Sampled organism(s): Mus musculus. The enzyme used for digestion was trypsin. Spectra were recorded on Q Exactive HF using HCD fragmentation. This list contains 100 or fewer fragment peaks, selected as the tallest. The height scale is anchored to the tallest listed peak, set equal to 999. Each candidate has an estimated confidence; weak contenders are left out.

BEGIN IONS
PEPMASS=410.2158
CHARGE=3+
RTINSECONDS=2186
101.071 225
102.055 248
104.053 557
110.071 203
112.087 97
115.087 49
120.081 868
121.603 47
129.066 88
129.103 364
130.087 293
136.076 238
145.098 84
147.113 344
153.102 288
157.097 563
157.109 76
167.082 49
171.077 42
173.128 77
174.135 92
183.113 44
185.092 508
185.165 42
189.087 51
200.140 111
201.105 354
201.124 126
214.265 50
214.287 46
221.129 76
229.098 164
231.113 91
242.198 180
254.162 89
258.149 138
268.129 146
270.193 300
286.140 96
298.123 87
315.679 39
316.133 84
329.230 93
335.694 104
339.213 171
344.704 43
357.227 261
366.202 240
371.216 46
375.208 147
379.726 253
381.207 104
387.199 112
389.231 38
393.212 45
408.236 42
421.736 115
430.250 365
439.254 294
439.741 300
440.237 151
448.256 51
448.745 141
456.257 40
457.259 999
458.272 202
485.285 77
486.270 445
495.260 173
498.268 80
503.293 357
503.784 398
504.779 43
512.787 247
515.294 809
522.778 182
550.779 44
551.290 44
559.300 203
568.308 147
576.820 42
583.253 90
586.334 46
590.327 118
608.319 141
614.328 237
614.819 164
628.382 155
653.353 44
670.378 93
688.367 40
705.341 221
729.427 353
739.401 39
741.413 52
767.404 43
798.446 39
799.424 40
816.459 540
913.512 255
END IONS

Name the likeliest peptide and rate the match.
SPMPSTLPRDK (0.99)

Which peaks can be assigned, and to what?
104.05,imm M
112.09,imm R-NH3
129.10,y1-H2O
130.09,y1-NH3
147.11,y1
157.10,a2
167.08,b2-H2O
185.09,b2
258.15,y4^2
268.13,internal PST-H2O
286.14,internal PST
298.12,b3-H2O
316.13,b3
381.21,y10^3
448.26,y8-H2O^2
448.75,y8-NH3^2
457.26,y8^2
498.27,y4-NH3
515.29,y4
522.78,y9^2
583.25,b6-H2O
614.82,prec^2
628.38,y5
729.43,y6
798.45,y7-H2O
799.42,y7-NH3
816.46,y7
913.51,y8